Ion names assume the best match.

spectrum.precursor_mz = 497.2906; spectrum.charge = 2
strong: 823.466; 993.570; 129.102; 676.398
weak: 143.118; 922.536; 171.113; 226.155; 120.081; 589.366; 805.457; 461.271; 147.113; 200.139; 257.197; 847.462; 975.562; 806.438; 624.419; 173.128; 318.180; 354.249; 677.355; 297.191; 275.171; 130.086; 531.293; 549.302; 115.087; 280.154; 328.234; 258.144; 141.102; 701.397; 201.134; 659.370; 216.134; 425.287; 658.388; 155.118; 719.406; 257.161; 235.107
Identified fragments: 147.113 y1, 275.171 y2, 461.271 y4, 589.366 y5, 676.398 y6, 823.466 y7, 922.536 y8, 171.113 b2, 318.180 b3, 719.406 b7, 847.462 b8, 129.102 y1-H2O, 130.086 y1-NH3, 257.161 y2-H2O, 258.144 y2-NH3, 658.388 y6-H2O, 659.370 y6-NH3, 805.457 y7-H2O, 806.438 y7-NH3, 701.397 b7-H2O, 143.118 a2, 993.570 p, 216.134 int SK, 235.107 int FS, 120.081 immonium F
Potential peptides:
#1 AVFSKSVQK, probability 99%
Mods: none
Calculated monoisotopic mass: 992.5655 Da
Error: +1.2 ppm
Intensity explained: 89%
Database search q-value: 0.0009
From protein: Breast cancer type 1 susceptibility protein (BRCA1, P38398)
Taxon: Homo sapiens
Neutral mass: 992.567 Da
Order not shown by the fragments: S6-V7

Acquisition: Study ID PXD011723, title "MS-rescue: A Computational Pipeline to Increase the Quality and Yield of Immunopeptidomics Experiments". The sample analysed here came from Homo sapiens. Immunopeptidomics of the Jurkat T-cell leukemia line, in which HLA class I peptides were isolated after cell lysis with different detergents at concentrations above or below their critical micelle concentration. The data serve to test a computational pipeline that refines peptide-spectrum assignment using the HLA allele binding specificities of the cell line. Take into account that no protease digestion was applied to these peptides. Instrument of acquisition: Orbitrap Fusion Lumos.